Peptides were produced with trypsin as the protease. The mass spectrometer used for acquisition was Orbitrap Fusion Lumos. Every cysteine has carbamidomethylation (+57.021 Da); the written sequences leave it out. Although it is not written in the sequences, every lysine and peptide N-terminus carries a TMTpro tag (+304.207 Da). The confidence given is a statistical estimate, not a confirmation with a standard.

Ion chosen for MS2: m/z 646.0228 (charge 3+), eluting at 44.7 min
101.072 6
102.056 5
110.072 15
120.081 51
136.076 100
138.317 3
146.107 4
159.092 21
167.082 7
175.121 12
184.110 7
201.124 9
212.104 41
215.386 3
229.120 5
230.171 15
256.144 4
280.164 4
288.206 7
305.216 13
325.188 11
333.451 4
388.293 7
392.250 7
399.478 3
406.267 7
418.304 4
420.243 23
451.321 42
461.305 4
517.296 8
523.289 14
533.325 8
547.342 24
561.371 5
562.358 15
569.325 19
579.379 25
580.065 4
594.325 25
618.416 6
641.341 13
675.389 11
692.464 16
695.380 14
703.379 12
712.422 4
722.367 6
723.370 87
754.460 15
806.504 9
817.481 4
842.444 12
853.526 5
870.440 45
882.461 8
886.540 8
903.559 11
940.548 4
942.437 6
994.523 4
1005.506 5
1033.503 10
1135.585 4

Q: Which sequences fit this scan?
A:
- SMAEFYPNLQK - 99%

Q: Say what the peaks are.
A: y1 (451.321) | y2 (579.379) | y3 (692.464) | y4 (806.504) | y5 (903.559) | b1 (392.250) | b2 (523.289) | b3 (594.325) | b4 (723.370) | b5 (870.440) | b6 (1033.503) | y2-H2O (561.371) | y2-NH3 (562.358) | y5-NH3 (886.540) | a5 (842.444) | a6 (1005.506) | int(PN-CO) (184.110) | int(PN) (212.104) | int(PNL) (325.188) | immonium Q (101.072) | immonium E (102.056) | immonium F (120.081) | immonium Y (136.076) | tag ion (305.216)